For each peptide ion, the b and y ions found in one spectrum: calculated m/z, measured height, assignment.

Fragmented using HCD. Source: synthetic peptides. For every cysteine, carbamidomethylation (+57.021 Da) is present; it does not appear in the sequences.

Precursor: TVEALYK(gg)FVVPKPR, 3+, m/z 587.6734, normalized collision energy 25
175.119 10 y1
201.123 260 b2
249.163 50 y4^2
272.172 20 y2
298.698 20 y5^2
330.166 70 b3
401.203 60 b4
421.766 10 y7^2
497.319 190 y4
514.287 20 b5
542.835 60 y8^2
596.388 60 y5
624.367 210 y9^2
680.909 160 y10^2
695.456 30 y6
716.427 260 y11^2
780.948 999 y12^2
830.483 20 y13^2
842.525 50 y7
1066.557 10 b8
1165.625 10 b9

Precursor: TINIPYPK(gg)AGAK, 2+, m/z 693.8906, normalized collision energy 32
147.113 20 y1
215.139 230 b2
275.171 10 y3
329.182 599 b3
343.203 10 y6^2
346.208 30 y4
442.266 40 b4
473.261 130 y8^2
529.803 10 y9^2
588.346 10 y5
685.399 509 y6
848.462 70 y7
945.515 999 y8
1058.599 60 y9
1172.642 80 y10

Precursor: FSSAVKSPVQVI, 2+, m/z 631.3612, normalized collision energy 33
132.102 420 y1
231.170 909 y2
235.108 569 b2
322.140 60 b3
359.229 120 y3
393.177 250 b4
402.716 160 b8^2
452.250 80 b9^2
492.245 370 b5
516.280 120 b10^2
555.350 200 y5
565.814 70 b11^2
620.340 170 b6
642.382 110 y6
707.372 589 b7
770.477 250 y7
804.425 90 b8
869.545 140 y8
903.493 999 b9
940.583 90 y9
1027.615 200 y10
1031.552 869 b10
1114.647 90 y11

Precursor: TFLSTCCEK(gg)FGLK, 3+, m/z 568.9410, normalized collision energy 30
147.113 350 y1
249.123 999 b2
260.197 110 y2
317.218 380 y3
362.207 80 b3
449.239 30 b4
464.287 440 y4
498.253 50 y7^2
578.268 569 y8^2
628.792 639 y9^2
672.308 819 y10^2
706.425 290 y5
728.850 779 y11^2
802.384 100 y12^2
835.467 280 y6
995.498 509 y7
1155.529 270 y8
1256.576 130 y9
1343.608 90 y10

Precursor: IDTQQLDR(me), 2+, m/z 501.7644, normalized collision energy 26
189.135 180 y1
229.118 659 b2
304.162 250 y2
330.166 110 b3
337.185 80 y5^2
387.709 509 y6^2
417.246 440 y3
445.222 30 y7^2
458.225 40 b4
545.304 979 y4
586.283 60 b5
673.363 440 y5
699.367 10 b6
774.410 999 y6
889.437 929 y7

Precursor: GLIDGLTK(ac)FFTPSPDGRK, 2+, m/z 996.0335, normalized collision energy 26
284.197 50 b3
360.235 230 y3
456.245 80 b5
569.329 70 b6
572.315 170 y5
659.347 40 y6
670.377 70 b7
711.872 240 y12^2
756.400 889 y7
796.925 999 y14^2
854.439 340 y15^2
857.448 480 y8
910.981 260 y16^2
967.523 50 y17^2
987.551 509 b9
1004.516 509 y9
1134.619 70 b10
1151.584 519 y10
1235.667 180 b11
1321.690 220 y11
1422.738 360 y12
1535.822 50 y13
1592.843 70 y14

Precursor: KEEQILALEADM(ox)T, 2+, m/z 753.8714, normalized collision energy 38
120.066 90 y1
258.145 340 b2
267.101 979 y2
382.128 260 y3
387.187 150 b3
406.729 80 b7^2
453.165 60 y4
463.271 40 b8^2
515.246 340 b4
582.208 30 y5
628.330 859 b5
695.292 30 y6
741.414 589 b6
812.451 999 b7
925.535 390 b8
1054.578 130 b9
1125.615 20 b10
1240.642 60 b11

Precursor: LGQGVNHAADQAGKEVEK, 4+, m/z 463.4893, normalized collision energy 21
147.113 16 y1
171.113 97 b2
299.171 32 b3
444.743 32 y8^2
466.232 32 y13^3
499.255 16 y14^3
518.262 338 y15^3
537.775 48 y10^2
560.948 258 y16^3
568.948 32 b17^3
573.293 32 y11^2
579.955 999 y17^3
698.844 16 y13^2
776.889 48 y15^2
777.400 32 b8

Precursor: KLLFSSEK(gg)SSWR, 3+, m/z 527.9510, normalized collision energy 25
175.119 90 y1
242.186 50 b2
355.270 90 b3
361.198 80 y2
389.204 300 y5^2
448.230 310 y3
453.725 90 y6^2
497.241 100 y7^2
502.339 140 b4
524.295 220 b8^2
535.262 999 y4
540.757 210 y8^2
567.811 60 b9^2
589.371 80 b5
614.291 290 y9^2
670.833 350 y10^2
676.403 110 b6
727.375 250 y11^2
777.400 170 y5
805.445 200 b7
906.443 60 y6
993.475 40 y7
1080.507 40 y8

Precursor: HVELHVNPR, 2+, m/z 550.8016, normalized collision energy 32
175.119 40 y1
237.135 549 b2
272.172 80 y2
311.675 30 y5^2
366.177 90 b3
368.217 30 y6^2
386.215 80 y3
415.219 10 b7^2
432.738 30 y7^2
479.261 90 b4
482.272 150 y8^2
485.283 110 y4
616.320 40 b5
622.342 240 y5
715.389 30 b6
735.426 210 y6
829.432 30 b7
864.469 999 y7
963.537 260 y8

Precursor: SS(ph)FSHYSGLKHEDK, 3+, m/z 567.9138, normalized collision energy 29
147.113 529 y1
255.038 80 b2
262.140 679 y2
264.624 270 y4^2
328.672 120 y5^2
385.214 30 y6^2
391.182 170 y3
413.725 70 y7^2
457.241 160 y8^2
528.241 779 y4
538.772 390 y9^2
607.302 649 y10^2
650.818 999 y11^2
656.336 200 y5
724.352 470 y12^2
778.314 30 b13^2
826.442 140 y7
913.474 230 y8
1076.537 190 y9

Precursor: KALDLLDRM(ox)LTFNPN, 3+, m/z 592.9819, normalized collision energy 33
133.061 90 y1
200.139 40 b2
230.114 999 y2
313.223 30 b3
344.156 20 y3
428.250 70 b4
463.277 20 b8^2
536.795 50 b9^2
541.334 40 b5
593.337 180 b10^2
643.860 180 b11^2
654.419 20 b6
717.395 120 b12^2
769.445 30 b7
774.416 330 b13^2
1236.604 10 y10